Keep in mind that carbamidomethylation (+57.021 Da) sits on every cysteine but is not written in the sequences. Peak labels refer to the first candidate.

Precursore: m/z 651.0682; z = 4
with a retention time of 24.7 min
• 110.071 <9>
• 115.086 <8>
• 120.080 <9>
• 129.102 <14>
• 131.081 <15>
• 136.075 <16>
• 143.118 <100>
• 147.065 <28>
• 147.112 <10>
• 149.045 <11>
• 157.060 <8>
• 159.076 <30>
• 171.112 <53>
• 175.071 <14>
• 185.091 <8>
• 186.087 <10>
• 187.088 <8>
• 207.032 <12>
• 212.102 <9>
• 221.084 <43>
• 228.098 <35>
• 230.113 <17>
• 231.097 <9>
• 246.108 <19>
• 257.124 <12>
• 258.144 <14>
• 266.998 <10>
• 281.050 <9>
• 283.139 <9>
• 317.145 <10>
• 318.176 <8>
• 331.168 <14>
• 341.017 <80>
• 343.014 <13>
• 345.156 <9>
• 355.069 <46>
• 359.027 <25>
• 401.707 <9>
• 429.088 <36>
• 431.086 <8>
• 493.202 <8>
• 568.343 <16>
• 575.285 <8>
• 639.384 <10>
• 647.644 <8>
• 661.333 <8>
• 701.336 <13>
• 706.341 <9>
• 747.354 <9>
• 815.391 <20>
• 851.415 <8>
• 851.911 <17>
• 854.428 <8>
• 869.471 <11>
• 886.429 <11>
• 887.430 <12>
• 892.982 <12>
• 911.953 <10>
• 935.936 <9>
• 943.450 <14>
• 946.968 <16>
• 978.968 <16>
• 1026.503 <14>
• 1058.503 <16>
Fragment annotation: 143.12 [a2], 171.11 [b2], 228.10 [int SSA-H2O], 815.39 [y14²⁺], 246.11 [int SSA], 230.11 [y5-NH3²⁺], 978.97 [y18²⁺], 946.97 [y18-CH4SO²⁺], 258.14 [b3], 943.45 [y17²⁺], 129.10 [y1-H2O], 701.34 [y12²⁺], 257.12 [int AAN], 886.43 [y16²⁺], 317.15 [int SSAA], 147.11 [y1], 110.07 [immonium H], 854.43 [y16-CH4SO²⁺], 318.18 [y3]
Candidate: GLSSAASAANAAIDHM(ox)RDWALGTNGK [probable, 90%]
Mods: oxidation on M16; Monoisotopic mass: 2600.2401 Da; Intensity explained: 36%; Backbone bonds with an ion: 9 of 25; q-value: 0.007; Measured neutral mass: 2600.244 Da; Order not fixed by the main ion series: G1-L2, S4-A8, I13-D14, H15-T23, N24-G25

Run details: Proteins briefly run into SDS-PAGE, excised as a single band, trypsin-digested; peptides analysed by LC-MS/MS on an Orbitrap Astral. Conditions of this sample: material: biological traces on historical clothing; extract: SDS-PAGE single band, trypsin digest. The digestion used trypsin. Note that the instrument was Orbitrap Astral.